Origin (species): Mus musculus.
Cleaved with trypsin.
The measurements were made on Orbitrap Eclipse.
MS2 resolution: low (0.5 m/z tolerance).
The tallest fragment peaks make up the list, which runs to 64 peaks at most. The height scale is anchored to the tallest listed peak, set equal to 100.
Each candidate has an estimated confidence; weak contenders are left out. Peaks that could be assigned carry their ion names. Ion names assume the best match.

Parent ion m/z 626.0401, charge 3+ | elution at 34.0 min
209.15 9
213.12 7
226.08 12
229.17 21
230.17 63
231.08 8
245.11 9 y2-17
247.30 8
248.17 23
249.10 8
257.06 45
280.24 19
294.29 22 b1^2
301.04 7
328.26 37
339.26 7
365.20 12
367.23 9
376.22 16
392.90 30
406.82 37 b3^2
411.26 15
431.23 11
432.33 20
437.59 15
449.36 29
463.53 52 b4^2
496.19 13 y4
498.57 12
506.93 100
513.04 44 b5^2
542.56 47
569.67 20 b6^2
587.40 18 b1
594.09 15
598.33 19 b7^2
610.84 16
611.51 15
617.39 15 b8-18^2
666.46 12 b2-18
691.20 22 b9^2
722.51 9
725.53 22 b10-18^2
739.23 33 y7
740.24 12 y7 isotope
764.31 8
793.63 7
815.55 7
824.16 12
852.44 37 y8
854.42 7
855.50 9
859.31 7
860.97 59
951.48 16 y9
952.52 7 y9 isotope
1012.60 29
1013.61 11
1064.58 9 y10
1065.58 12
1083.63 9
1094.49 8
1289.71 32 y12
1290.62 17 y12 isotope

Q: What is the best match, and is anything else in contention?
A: [TMT6plex]-K[TMT6plex]PQLVIGGESFSR (0.99)